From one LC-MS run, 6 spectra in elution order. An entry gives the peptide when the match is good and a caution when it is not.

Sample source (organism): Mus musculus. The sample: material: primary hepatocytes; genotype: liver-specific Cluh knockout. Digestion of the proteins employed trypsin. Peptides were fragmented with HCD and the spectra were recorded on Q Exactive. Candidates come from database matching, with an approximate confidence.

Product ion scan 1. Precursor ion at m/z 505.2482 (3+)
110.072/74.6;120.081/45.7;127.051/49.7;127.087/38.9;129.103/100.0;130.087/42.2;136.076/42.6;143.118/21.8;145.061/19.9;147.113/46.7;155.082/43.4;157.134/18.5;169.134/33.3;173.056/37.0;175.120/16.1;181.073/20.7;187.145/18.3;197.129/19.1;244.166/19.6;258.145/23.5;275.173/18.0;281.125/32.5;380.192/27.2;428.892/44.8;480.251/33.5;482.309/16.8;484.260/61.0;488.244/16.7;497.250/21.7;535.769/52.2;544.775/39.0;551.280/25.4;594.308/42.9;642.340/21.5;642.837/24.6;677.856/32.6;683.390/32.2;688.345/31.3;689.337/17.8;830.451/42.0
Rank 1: GDGPVQ[Deamidated]GTIHFEQK, probability 0.98
Peak labels: y1-H2O at 129.103; H immonium at 110.072; y9-H2O^2 at 535.769; y1 at 147.113; F immonium at 120.081; y11^3 at 428.892; internal-GP at 155.082; y10^2 at 594.308; y1-NH3 at 130.087; y9^2 at 544.775; internal-GP-CO at 127.087; b2 at 173.056; y8^2 at 480.251; internal-PV-CO at 169.134; y5 at 688.345; y4 at 551.280; y11^2 at 642.837; y2-NH3 at 258.145; a2 at 145.061; internal-PV at 197.129; y2 at 275.173

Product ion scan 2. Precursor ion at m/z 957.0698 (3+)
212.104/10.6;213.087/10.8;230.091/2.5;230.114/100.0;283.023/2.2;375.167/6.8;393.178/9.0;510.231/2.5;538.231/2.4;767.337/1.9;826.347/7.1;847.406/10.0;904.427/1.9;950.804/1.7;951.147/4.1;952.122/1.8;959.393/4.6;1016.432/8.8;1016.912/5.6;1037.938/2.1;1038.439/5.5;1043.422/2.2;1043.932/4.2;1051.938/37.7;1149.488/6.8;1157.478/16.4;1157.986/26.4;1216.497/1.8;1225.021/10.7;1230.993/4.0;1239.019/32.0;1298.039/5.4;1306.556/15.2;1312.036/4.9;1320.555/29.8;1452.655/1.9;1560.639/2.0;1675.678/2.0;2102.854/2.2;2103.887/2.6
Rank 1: VANYQRDGPMC[Carbamidomethyl]MHDNQGGAPNYYPN, probability 0.90
Peak labels: y2 at 230.114; b19^2 at 1051.938; b22^2 at 1239.019; b23^2 at 1320.555; b21^2 isotope at 1157.986; b21^2 at 1157.478; y2-NH3 at 213.087; y2-H2O at 212.104; b7 at 847.406; y3 at 393.178; b18^2 at 1016.432; y3-H2O at 375.167; b23-NH3^2 at 1312.036; b16^2 at 959.393; b19-NH3^2 isotope at 1043.932; y4-H2O at 538.231; b19 at 2102.854; b19-NH3^2 at 1043.422; b14 at 1675.678; b13 at 1560.639; y6 at 767.337; b8 at 904.427

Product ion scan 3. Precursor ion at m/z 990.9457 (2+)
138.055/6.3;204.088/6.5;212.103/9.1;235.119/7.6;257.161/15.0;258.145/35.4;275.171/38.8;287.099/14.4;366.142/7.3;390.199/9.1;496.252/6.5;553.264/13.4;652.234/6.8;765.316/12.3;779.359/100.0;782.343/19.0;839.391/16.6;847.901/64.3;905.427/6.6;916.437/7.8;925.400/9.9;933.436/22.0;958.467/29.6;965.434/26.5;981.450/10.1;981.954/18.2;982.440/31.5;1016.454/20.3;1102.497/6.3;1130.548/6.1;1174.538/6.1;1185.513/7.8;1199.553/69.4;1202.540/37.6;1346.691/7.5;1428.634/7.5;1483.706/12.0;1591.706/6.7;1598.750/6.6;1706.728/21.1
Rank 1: N[Deamidated]GNPNGGGLPHWPEYDQK, probability 0.95
Peak labels: y6 at 779.359; y9 at 1199.553; y15^2 at 847.901; y2 at 275.171; b12 at 1202.540; y2-NH3 at 258.145; prec-NH3^2 at 982.440; y7 at 965.434; y17^2 at 933.436; b16 at 1706.728; b11 at 1016.454; b9 at 782.343; prec-H2O^2 at 981.954; y15-NH3^2 at 839.391; y2-H2O at 257.161; b3 at 287.099; y4 at 553.264; b9-NH3 at 765.316; y13 at 1483.706; y3 at 390.199; internal-NP at 212.103; b12-NH3 at 1185.513; internal-PH at 235.119; b14 at 1428.634; b4-H2O at 366.142; b8-NH3 at 652.234; b15 at 1591.706; internal-PNGGGL at 496.252; y8 at 1102.497; a12 at 1174.538

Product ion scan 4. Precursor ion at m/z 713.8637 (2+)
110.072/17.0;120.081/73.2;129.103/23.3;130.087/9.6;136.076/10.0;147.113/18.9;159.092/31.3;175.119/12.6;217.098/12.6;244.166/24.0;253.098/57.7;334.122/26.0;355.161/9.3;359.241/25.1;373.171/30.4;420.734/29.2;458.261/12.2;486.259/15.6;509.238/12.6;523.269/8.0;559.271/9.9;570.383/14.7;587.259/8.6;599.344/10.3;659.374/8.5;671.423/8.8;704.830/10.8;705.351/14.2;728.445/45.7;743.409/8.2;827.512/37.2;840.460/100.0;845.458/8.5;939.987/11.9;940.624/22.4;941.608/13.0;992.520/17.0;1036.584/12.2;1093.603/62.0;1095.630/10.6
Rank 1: WM[Oxidation]GPVPPTAN[Deamidated]ARL, probability 0.35; W[Oxidation]MGPVPPTAN[Deamidated]ARL, probability 0.30
The peaks do not settle the modification site.
Peak labels under the best match: y8 at 840.460; y11 at 1093.603; W immonium at 159.092; y8^2 at 420.734; b2 at 334.122; y3 at 359.241; prec-NH3^2 at 705.351; y10 at 1036.584; a5 at 559.271; b5 at 587.259; y7 at 743.409; b5-CH4SO at 523.269

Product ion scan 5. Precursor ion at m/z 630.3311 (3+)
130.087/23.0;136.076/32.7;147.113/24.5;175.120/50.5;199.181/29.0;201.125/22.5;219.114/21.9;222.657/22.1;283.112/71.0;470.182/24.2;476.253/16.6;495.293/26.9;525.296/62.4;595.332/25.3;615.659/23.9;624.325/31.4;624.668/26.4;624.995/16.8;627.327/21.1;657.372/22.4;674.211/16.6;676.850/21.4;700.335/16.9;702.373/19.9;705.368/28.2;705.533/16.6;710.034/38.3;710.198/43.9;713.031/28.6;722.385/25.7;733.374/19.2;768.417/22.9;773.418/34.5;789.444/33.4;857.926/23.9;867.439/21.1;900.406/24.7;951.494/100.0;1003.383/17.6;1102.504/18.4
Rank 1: S[Formyl]AEIRDAETTLTELRR, probability 0.20; [Formyl]-SAEIRDAETTLTELRR, probability 0.15
The peaks do not settle the modification site.
Peak labels under the best match: y13^3 at 525.296; y1 at 175.120; prec-H2O^3 at 624.325; y8^2 at 495.293; y12-NH3^2 at 722.385; y10^2 at 595.332; b8 at 900.406; y5-NH3 at 657.372; y3^2 at 222.657; b10 at 1102.504

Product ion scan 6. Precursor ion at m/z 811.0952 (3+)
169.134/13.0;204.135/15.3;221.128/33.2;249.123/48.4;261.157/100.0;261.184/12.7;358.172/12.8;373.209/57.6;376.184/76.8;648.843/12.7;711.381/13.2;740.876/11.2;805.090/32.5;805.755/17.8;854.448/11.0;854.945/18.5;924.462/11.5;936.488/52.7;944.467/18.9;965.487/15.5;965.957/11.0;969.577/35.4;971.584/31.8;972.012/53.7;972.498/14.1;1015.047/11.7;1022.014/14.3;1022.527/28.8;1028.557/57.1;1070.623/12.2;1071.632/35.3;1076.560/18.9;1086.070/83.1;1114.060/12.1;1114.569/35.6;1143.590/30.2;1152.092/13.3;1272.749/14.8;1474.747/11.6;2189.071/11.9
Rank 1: LADLMERDRLLLATMEALN[Deamidated]GGK, probability 0.85
Peak labels: y3 at 261.157; b19^2 at 1086.070; y4 at 376.184; b18^2 at 1028.557; b17^2 at 972.012; b16^2 at 936.488; b20^2 at 1114.569; prec-H2O^3 at 805.090; b8 at 944.467; y2 at 204.135; y19^3 at 711.381; y4-H2O at 358.172